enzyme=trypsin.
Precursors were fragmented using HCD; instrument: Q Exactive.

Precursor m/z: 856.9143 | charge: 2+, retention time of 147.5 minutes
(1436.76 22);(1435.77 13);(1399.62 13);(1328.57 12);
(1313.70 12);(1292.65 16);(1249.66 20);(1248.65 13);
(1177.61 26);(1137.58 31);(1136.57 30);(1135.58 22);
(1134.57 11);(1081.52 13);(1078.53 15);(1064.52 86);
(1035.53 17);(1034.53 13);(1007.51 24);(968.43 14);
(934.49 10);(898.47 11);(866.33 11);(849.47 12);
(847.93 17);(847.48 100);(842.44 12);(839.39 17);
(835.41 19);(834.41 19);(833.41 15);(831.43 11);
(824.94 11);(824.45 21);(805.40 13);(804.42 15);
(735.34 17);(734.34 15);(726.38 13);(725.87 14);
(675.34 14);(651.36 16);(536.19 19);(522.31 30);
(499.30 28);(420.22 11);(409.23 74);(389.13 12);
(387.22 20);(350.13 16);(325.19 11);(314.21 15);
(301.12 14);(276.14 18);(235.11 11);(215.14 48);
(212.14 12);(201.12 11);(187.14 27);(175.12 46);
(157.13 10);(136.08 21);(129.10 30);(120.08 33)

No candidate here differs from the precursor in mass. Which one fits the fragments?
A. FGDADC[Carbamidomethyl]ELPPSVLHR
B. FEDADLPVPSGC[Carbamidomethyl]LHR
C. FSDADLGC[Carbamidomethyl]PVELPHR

C fits best.

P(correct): 90%
Assignments: y1 175.12; y3 409.23; y4 522.31; y5 651.36; y7 847.48; y8 1007.51; y9 1064.52; y10 1177.61; y11 1292.65; b2 235.11; b3 350.13; b5 536.19; b8 866.33; int(SDAD) 389.13; imm(F) 120.08